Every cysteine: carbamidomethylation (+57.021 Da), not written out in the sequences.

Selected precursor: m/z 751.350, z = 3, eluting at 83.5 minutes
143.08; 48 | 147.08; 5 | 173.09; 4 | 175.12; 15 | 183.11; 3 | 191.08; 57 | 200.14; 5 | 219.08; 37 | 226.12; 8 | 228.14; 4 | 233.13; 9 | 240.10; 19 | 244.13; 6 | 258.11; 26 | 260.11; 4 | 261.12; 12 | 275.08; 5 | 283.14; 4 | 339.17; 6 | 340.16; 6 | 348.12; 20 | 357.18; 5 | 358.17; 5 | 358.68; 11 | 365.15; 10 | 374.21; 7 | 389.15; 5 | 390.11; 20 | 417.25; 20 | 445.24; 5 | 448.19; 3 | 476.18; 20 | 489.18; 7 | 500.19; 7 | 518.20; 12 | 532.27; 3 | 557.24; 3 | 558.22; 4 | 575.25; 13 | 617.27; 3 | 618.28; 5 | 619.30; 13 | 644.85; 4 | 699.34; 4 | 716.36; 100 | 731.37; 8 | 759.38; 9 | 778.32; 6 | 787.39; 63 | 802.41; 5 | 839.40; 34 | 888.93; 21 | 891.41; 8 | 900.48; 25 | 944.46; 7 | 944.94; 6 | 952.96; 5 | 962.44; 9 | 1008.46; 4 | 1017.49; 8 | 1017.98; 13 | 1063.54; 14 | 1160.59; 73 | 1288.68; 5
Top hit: SMEQVCGGDKPYIAPSDLER (confidence 99%)
Mods: only the fixed ones
Elemental formula: C94H150N26O34S2
Bond coverage: 15 of 19
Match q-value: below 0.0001
Residues whose order the peaks leave open: S1-M2, G7-D9, L18-E19
Fragment ions: y6 (716.36); y10 (1160.59); y7 (787.39); a2 (191.08); b2 (219.08); y15++ (839.40); int(EQ) (258.11); y8 (900.48); y16++ (888.93); b3 (348.12); int(CGGD) (390.11); y3 (417.25); b4 (476.18); int(EQ-H2O) (240.10); y1 (175.12); y9 (1063.54); y5 (619.30); b5 (575.25); int(PY) (261.12); y6++ (358.68); y14++ (759.38); int(PY-CO) (233.13); y18++ (1017.49); y17-NH3++ (944.46); int(PYI) (374.21); int(DK) (244.13); int(EQV-H2O) (339.17); int(GGDK) (358.17); y17++ (952.96); int(CGG) (275.08); y11 (1288.68); int(QV-CO) (200.14); int(MEQ) (389.15); int(EQV) (357.18); int(PYIA) (445.24); int(VC) (260.11); b5-NH3 (558.22); int(QV) (228.14); y6-NH3 (699.34); y11++ (644.85); y4 (532.27); a4 (448.19); b5-H2O (557.24)

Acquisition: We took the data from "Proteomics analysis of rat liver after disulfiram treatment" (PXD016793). Sample origin: Rattus norvegicus. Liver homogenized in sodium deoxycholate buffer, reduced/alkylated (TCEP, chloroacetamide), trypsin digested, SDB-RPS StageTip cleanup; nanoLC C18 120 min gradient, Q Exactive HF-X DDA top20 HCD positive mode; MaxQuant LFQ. Experimental condition: strain: Sprague-Dawley; material: liver; treatment: disulfiram; dose: 100 mg/kg body weight; medium: standard diet; time: 12 weeks. The digesting enzyme was trypsin. The fragmentation method was HCD.